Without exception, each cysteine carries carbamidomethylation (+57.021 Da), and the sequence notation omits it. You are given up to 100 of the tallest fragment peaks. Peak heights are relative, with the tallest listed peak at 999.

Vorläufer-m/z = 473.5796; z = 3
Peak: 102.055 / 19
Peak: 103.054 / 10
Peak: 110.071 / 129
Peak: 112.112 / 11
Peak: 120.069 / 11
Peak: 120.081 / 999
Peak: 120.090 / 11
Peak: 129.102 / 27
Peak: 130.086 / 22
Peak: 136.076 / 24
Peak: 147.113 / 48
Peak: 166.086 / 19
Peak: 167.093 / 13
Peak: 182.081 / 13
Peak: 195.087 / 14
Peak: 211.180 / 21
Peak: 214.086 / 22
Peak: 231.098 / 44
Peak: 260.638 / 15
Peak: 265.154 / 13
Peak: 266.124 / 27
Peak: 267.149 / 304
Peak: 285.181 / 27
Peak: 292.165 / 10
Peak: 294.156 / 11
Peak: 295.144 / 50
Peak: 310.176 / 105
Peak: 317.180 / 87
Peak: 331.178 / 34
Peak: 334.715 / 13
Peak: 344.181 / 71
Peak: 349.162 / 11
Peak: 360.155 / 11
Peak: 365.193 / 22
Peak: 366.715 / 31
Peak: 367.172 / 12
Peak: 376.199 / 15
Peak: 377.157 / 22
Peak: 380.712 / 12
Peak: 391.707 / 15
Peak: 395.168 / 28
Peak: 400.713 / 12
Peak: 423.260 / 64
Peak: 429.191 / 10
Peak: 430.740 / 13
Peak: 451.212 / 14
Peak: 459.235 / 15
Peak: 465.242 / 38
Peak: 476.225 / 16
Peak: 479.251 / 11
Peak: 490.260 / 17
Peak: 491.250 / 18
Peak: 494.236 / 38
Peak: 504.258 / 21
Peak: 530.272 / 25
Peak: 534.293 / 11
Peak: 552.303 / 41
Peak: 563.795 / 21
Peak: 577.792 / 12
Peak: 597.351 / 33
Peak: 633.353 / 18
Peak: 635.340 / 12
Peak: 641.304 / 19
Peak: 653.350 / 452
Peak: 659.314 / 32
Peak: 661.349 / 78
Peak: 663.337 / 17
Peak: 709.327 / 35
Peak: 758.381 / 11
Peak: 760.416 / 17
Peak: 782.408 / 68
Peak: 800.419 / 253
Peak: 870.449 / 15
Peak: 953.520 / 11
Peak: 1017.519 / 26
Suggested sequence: FM[Oxidation]RPLVEAGHVF 95%
PTMs: oxidation on M2; Formula: C66H99N17O16S; Calculated monoisotopic mass: 1417.7176 Da; Precursor error: -0.5 ppm; Share of listed intensity explained: 42%; Cleavage: one end was not made by the enzyme
Assignments: 120.081 imm F, 110.071 imm H, 661.349 b5, 331.178 b5(2+), 597.351 b5-CH4SO, 659.314 y6, 395.168 EAGH internal, 266.124 b4-NH3(2+), 1017.519 b9, 530.272 y5, 365.193 AGHV internal, 166.086 y1, 102.055 imm E, 641.304 y6-H2O, 633.353 a5, 760.416 b6, 459.235 y4, 451.212 b3, 265.154 y2, 577.792 b10(2+), 380.712 b6(2+), 953.520 b9-CH4SO, 294.156 GHV internal, 758.381 y7

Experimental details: Protein cleavage by trypsin. These are HCD spectra acquired on Orbitrap Exploris 480.